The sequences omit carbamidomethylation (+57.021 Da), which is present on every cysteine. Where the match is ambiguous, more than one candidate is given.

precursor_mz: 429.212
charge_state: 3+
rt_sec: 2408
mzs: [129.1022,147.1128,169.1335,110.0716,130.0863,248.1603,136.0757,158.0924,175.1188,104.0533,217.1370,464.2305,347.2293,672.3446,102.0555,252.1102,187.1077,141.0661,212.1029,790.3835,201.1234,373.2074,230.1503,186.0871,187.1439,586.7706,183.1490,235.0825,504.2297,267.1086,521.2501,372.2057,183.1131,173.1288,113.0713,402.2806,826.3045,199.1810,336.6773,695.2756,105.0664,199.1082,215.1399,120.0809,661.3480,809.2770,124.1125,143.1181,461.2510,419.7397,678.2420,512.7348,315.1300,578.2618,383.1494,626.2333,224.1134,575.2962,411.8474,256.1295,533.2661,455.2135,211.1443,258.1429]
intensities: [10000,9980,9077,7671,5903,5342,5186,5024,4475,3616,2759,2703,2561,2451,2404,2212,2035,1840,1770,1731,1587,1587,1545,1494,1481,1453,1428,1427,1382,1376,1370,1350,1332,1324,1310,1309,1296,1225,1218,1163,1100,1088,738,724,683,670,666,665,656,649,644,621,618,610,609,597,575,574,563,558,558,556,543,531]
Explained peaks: 102.0555 immonium E, 104.0533 immonium M, 110.0716 immonium H, 129.1022 y1-H2O, 130.0863 y1-NH3, 147.1128 y1, 217.1370 a2, 230.1503 y2-H2O, 248.1603 y2, 315.1300 ENA internal, 347.2293 y3, 383.1494 MNH internal, 464.2305 y8²⁺, 512.7348 y9-NH3²⁺, 521.2501 y9²⁺, 578.2618 y10-NH3²⁺, 586.7706 y10²⁺, 661.3480 y6, 790.3835 y7
Call: LMNHENAEVTK (confidence 0.99)
Theoretical neutral mass: 1284.6132 Da; Share of listed intensity explained: 47%; Cleavages seen: 8 of 10; Source protein: V-type proton ATPase subunit H (GLYMA_16G142600, A0A0R0G0K3); Protein positions: 417-427; Neutral mass: 1284.614 Da

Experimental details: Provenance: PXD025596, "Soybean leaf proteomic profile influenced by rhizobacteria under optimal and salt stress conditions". In terms of species, the sample is from Glycine max. Sample conditions: material: leaf; setting: growth chamber, vermiculite; time: 28 days after planting. Enzyme: trypsin. These spectra were measured on Q Exactive HF.